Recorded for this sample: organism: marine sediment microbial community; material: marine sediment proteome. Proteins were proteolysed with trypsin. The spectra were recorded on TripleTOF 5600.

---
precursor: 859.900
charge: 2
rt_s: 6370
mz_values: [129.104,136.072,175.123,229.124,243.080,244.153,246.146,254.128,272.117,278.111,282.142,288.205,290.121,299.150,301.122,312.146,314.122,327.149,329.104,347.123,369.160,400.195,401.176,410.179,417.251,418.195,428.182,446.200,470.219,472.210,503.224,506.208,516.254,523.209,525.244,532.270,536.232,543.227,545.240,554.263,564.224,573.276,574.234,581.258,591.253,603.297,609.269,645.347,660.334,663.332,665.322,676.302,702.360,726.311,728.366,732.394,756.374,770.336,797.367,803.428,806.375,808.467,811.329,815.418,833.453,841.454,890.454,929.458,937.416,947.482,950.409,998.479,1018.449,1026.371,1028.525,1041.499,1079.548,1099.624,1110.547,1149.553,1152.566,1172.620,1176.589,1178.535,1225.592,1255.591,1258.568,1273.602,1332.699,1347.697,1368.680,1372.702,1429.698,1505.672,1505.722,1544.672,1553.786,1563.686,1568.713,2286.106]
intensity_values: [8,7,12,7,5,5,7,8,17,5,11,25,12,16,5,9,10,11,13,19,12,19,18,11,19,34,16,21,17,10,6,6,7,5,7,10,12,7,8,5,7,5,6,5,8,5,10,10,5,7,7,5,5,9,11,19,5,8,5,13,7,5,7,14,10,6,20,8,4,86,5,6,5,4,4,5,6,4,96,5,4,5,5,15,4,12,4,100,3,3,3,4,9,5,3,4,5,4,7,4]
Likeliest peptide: SSDGVYYGSASIDELR (prob. 99%)
Mods: none
Elemental formula: C73H111N19O29
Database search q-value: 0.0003
Observed mass: 1717.785 Da
Order not shown by the fragments: S1-D3
Peak annotations: {"288.205": "y2", "329.104": "b4-H2O", "347.123": "b4", "417.251": "y3", "428.182": "b5-H2O", "532.270": "y4", "591.253": "b6-H2O", "645.347": "y5", "732.394": "y6", "803.428": "y7", "811.329": "b8-H2O", "890.454": "y8", "929.458": "y9-H2O", "947.482": "y9", "1110.547": "y10", "1255.591": "y11-H2O", "1273.602": "y11", "1429.698": "y13", "1544.672": "b15"}